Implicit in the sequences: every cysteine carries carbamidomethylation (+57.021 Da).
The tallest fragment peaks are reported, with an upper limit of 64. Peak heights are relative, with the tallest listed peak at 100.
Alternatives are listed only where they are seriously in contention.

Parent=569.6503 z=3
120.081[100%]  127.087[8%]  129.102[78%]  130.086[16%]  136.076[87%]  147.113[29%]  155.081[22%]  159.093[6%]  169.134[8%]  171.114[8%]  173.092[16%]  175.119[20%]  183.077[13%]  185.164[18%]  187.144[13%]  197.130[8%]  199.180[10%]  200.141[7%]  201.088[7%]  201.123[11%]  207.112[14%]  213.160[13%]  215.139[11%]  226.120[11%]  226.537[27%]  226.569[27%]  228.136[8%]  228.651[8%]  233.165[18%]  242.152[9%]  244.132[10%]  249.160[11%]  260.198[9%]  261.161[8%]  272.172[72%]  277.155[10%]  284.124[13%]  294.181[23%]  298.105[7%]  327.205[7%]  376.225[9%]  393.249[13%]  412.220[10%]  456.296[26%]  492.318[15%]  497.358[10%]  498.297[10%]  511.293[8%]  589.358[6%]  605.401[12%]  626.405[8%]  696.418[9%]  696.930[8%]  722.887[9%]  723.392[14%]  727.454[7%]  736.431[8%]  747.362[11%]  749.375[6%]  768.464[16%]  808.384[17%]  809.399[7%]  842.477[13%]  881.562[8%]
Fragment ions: y1 +K at 147.113 | y2 +F at 294.181 | y3 +V at 393.249 | y3^2 at 197.130 | y4 +V at 492.318 | y5 +I at 605.401 | y6 +Y at 768.464 | y12^2 at 696.418 | b2 +EA at 201.088 | y1-H2O at 129.102 | y1-NH3 at 130.086 | y2-NH3 at 277.155 | y3-NH3 at 376.225 | b2-H2O at 183.077 | b3-H2O at 298.105 | b8-H2O at 808.384 | a2 at 173.092 | internal ADP at 284.124 | internal PADK at 412.220 | Imm-F at 120.081 | Imm-Y at 136.076
Possible sequences:
1) EADPADKVIYIVVFK, high, 99%
Mods: none | Calculated monoisotopic mass: 1705.9291 Da | Error: -0.0 ppm | Source protein: CBM20 domain-containing protein (Ferpe_1782, H9UE92) | Residues: 565-579 | Order not shown by the fragments: E1-A2, P4-I9

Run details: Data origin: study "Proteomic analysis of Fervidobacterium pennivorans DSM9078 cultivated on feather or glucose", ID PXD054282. Source organism: Fervidobacterium pennivorans DSM 9078. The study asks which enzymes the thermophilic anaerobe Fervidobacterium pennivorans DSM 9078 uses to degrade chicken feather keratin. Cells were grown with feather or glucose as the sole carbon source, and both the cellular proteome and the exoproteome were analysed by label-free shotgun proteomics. Conditions of this sample: strain: DSM 9078; genome: CP003260. Enzyme: trypsin. Instrument = Orbitrap Exploris 480.